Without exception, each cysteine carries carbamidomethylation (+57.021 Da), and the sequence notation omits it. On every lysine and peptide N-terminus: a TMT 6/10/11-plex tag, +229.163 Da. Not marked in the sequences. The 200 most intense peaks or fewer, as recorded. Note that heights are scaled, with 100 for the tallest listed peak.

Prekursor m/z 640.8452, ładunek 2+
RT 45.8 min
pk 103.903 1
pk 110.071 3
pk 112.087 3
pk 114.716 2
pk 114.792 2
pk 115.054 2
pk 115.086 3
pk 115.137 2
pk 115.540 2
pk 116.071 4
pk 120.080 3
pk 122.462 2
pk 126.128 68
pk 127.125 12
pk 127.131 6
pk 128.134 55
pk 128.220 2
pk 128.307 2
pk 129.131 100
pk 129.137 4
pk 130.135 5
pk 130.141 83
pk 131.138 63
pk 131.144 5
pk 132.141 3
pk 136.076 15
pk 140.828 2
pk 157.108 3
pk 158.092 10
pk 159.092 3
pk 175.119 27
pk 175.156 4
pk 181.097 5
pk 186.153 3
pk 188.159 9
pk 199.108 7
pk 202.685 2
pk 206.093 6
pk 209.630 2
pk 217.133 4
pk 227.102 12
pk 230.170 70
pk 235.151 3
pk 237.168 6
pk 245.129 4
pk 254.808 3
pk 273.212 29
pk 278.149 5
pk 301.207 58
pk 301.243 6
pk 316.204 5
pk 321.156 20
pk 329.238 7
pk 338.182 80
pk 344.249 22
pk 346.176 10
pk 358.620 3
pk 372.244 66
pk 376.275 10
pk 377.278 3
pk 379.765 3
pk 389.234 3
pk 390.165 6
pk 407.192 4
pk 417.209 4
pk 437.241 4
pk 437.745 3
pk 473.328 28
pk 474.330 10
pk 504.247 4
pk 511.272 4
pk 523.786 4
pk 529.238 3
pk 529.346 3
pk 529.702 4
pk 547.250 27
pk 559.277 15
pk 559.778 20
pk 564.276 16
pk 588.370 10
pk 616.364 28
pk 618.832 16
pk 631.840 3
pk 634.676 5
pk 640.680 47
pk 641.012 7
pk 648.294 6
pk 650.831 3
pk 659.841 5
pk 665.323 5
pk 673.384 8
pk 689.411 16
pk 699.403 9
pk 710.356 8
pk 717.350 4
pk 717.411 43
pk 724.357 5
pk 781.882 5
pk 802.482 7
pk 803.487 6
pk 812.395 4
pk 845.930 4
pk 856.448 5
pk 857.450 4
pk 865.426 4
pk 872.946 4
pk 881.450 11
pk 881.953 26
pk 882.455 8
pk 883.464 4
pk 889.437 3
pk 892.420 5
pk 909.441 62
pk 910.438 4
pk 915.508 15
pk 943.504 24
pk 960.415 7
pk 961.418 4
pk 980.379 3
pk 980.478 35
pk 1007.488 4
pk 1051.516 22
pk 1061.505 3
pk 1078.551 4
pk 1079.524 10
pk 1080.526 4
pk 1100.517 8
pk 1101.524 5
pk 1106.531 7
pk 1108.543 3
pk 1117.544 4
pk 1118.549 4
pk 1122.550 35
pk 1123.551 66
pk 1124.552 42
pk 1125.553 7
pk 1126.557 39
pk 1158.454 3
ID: AAPFTPEYR
Probability correct: 99%
PTMs: only the fixed ones
Calculated mass: 1279.6764 Da
Precursor mass error: -0.4 ppm
Protein: inorganic diphosphatase (PPA1, A0ABI7YW96)
Organism: Felis catus
Precursor neutral mass: 1279.676 Da
Assignments: 175.119 is y1 +R, 338.182 is y2 +Y, 564.276 is y4 +PE, 665.323 is y5 +T, 812.395 is y6 +F, 909.441 is y7 +P, 980.478 is y8 +A, 301.207 is b1 +A, 372.244 is b2 +A, 616.364 is b4 +PF, 717.411 is b5 +T, 943.504 is b7 +PE, 157.108 is y1-H2O, 158.092 is y1-NH3, 321.156 is y2-NH3, 547.250 is y4-NH3, 648.294 is y5-NH3, 892.420 is y7-NH3, 699.403 is b5-H2O, 273.212 is a1, 344.249 is a2, 588.370 is a4, 915.508 is a7, 631.840 is p-H2O²⁺, 181.097 is int(TP-H2O), 199.108 is int(TP), 217.133 is int(PF-CO), 227.102 is int(PE), 245.129 is int(PF), 346.176 is int(PFT), 390.165 is int(PEY), 417.209 is int(APFT), 112.087 is imm. R-NH3, 120.080 is imm. F, 136.076 is imm. Y, 230.170 is cleaved tag, 126.128 is tag reporter, 127.125 is tag reporter, 127.131 is tag reporter, 128.134 is tag reporter, 129.131 is tag reporter, 129.137 is tag reporter, 130.135 is tag reporter, 130.141 is tag reporter, 131.138 is tag reporter, 131.144 is tag reporter, 132.141 is tag reporter iso1, 910.438 is y7 iso1

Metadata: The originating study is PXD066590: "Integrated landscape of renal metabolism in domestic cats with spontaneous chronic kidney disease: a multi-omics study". Species sampled: Felis catus. Sample details: material: kidney medulla. Protein digestion was performed with trypsin. The measurements were made on Orbitrap Fusion Lumos.